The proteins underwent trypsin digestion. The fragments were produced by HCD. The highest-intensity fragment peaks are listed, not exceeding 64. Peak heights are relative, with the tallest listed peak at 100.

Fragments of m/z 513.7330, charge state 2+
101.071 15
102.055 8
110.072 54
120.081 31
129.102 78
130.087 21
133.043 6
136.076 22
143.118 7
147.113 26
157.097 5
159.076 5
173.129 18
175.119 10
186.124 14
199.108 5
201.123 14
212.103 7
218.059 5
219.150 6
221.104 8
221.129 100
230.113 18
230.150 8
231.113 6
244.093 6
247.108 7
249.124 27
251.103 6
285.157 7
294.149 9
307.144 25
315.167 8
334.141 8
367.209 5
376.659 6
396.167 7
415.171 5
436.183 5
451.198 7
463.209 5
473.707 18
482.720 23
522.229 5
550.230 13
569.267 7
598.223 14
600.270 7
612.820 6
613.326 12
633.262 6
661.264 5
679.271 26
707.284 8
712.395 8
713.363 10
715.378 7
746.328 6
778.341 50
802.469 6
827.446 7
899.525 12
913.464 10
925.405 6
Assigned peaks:
| m/z | ion |
|---|---|
| 147.113 | y1 +K |
| 307.144 | y2 +C[+57.0215] |
| 436.183 | y3 +E |
| 550.230 | y4 +N |
| 679.271 | y5 +E |
| 778.341 | y6 +V |
| 925.405 | y7 +F |
| 463.209 | y7^2 |
| 249.124 | b2 +TF |
| 129.102 | y1-H2O |
| 130.087 | y1-NH3 |
| 661.264 | y5-H2O |
| 231.113 | b2-H2O |
| 221.129 | a2 |
| 102.055 | imm E |
| 120.081 | imm F |
| 133.043 | imm C(cam) |
Top hit: TFVENEC[+57.0215]K
Confidence: high
Formula: C43H67N11O16S; Theoretical neutral mass: 1025.4488 Da; Cleavages seen: 7 of 7; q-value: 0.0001